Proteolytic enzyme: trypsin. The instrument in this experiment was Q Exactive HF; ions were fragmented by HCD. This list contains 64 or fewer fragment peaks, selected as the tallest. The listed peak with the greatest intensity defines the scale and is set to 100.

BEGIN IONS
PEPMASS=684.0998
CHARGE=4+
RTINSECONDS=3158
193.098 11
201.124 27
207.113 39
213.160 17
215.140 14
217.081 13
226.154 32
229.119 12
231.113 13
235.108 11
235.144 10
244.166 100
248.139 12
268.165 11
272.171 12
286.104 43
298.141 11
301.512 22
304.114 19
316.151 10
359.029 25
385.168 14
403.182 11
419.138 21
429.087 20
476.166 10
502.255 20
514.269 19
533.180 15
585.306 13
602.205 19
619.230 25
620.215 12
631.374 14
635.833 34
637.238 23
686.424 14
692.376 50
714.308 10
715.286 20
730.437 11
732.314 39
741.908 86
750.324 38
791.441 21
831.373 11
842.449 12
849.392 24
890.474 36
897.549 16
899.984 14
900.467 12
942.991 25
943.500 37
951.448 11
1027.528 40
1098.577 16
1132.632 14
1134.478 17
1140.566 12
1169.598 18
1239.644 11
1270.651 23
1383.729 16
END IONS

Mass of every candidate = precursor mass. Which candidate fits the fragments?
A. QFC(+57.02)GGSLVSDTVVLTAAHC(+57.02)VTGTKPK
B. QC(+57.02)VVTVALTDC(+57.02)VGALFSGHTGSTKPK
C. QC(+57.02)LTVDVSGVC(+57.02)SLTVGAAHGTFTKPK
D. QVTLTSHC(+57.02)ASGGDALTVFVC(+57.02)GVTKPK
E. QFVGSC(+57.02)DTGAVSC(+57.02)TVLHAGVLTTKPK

Choice A (QFC(+57.02)GGSLVSDTVVLTAAHC(+57.02)VTGTKPK).

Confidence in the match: firm
Fragment ions: {"y2": 244.166, "y6": 631.374, "y7": 730.437, "y8": 890.474, "y9": 1027.528, "y9++": 514.269, "y10": 1098.577, "y11": 1169.598, "y11++": 585.306, "y12": 1270.651, "y12++": 635.833, "y13": 1383.729, "y13++": 692.376, "y14++": 741.908, "y15++": 791.441, "y18++": 942.991, "b6": 637.238, "b7": 750.324, "b8": 849.392, "y2-H2O": 226.154, "b3-NH3": 419.138, "b4-NH3": 476.166, "b5-NH3": 533.180, "b6-H2O": 619.230, "b6-NH3": 620.215, "b7-H2O": 732.314, "b8-H2O": 831.373, "b11-H2O": 1134.478, "a2": 248.139, "internal SL": 201.124, "internal LV": 213.160, "internal LT": 215.140, "internal DT": 217.081, "internal SDT-H2O": 286.104, "internal DTV-H2O": 298.141, "internal SDT": 304.114, "internal DTV": 316.151, "internal VSDT": 403.182, "y18++ iso1": 943.500}